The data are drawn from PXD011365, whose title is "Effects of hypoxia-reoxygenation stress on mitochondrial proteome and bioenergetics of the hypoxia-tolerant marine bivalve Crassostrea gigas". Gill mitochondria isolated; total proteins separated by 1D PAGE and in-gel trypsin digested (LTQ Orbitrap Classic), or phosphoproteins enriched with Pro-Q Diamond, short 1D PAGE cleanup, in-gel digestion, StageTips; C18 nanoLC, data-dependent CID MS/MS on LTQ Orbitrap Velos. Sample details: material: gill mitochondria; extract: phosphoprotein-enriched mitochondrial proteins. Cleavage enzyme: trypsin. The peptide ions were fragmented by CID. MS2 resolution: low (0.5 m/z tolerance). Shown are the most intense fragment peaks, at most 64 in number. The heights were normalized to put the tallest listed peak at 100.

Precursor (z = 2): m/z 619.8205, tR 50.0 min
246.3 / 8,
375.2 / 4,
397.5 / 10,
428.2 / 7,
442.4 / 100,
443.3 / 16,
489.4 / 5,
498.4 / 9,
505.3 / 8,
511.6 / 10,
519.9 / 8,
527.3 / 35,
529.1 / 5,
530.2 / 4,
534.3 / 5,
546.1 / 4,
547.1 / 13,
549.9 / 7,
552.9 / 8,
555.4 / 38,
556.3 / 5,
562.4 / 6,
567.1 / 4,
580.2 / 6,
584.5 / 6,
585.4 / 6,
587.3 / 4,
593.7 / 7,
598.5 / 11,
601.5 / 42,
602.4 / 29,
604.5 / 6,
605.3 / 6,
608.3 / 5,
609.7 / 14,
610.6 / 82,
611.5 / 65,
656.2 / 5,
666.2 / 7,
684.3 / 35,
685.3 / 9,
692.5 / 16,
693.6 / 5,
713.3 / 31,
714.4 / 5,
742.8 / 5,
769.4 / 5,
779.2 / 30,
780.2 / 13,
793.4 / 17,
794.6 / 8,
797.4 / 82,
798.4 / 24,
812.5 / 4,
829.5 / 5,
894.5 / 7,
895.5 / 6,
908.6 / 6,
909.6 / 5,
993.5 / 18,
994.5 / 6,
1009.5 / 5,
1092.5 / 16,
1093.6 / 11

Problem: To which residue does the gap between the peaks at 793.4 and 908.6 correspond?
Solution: Taking the difference yields 115.2, in agreement with aspartate (D), residue mass 115.0.

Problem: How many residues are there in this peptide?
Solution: 11 amino acid residues.

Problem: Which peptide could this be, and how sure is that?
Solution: (ac)-SNSDTHIPVVK
How sure: very strong
Also possible: none

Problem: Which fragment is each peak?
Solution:
246.3: y2
397.5: y7^2
428.2: b4-18
442.4: y4
443.3: y4 iso1
498.4: y9^2
529.1: b5-18
555.4: y5
556.3: y5 iso1
610.6: precursor-18^2
656.2: a6
666.2: b6-18
684.3: b6
685.3: b6 iso1
692.5: y6
693.6: y6 iso1
769.4: a7
793.4: y7
794.6: y7 iso1
797.4: b7
798.4: b7 iso1
894.5: b8
908.6: y8
993.5: b9
994.5: b9 iso1
1092.5: b10
1093.6: b10 iso1

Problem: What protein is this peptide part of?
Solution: non-specific serine/threonine protein kinase (A0A8W8I6P8), residues 2 to 12; the same sequence is also encoded elsewhere (other genes: 1).

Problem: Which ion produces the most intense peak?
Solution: What appears at m/z 442.4 is y4, namely the last 4 residues (PVVK), charge 1+.